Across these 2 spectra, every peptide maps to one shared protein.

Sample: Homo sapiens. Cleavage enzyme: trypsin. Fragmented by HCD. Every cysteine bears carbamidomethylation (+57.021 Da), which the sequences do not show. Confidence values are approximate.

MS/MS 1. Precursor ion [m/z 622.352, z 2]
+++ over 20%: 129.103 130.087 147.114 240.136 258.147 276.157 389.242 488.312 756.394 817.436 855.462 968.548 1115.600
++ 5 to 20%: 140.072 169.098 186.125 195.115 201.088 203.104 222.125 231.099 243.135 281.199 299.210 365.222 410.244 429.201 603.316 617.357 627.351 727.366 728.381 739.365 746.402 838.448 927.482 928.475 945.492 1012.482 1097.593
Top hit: KGIQAEEVLQ[Deamidated]K (99%)
Annotation:
mz,ion
147.114,y1
276.157,y2
389.242,y3
488.312,y4
617.357,y5
746.402,y6
817.436,y7
945.492,y8
1115.600,y10
186.125,b2
299.210,b3
627.351,b6
756.394,b7
855.462,b8
968.548,b9
1097.593,b10
129.103,y1-H2O
130.087,y1-NH3
258.147,y2-H2O
728.381,y6-H2O
927.482,y8-H2O
928.475,y8-NH3
169.098,b2-NH3
281.199,b3-H2O
410.244,b4-NH3
739.365,b7-NH3
201.088,internal AE
243.135,internal LQ[Deamidated]
429.201,internal AEEV

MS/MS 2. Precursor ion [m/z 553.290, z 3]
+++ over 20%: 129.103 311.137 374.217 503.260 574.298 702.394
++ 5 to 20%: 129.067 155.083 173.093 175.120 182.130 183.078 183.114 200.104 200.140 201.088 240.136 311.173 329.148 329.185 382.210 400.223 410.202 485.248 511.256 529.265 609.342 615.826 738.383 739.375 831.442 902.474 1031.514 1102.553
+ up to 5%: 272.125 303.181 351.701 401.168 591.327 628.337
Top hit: EAQVKAEAEKAEAQR (99%)
Annotation:
mz,ion
175.120,y1
303.181,y2
374.217,y3
503.260,y4
574.298,y5
702.394,y6
351.701,y6²⁺
831.442,y7
902.474,y8
1031.514,y9
1102.553,y10
615.826,y11²⁺
201.088,b2
329.148,b3
485.248,y4-H2O
183.078,b2-H2O
311.137,b3-H2O
410.202,b4-H2O
609.342,b6-H2O
738.383,b7-H2O
173.093,a2
200.104,internal AQ
200.140,internal KA
272.125,internal AEA
311.173,internal KAE-H2O
329.185,internal KAE
400.223,internal KAEA
401.168,internal AEAE

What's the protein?
Guanylate-binding protein 5 (GBP5, Q96PP8).

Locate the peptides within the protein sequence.
KGIQAEEVLQK (451-461), EAQVKAEAEKAEAQR (489-503).

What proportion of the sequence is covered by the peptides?
4% of the protein: 26 of 586 residues.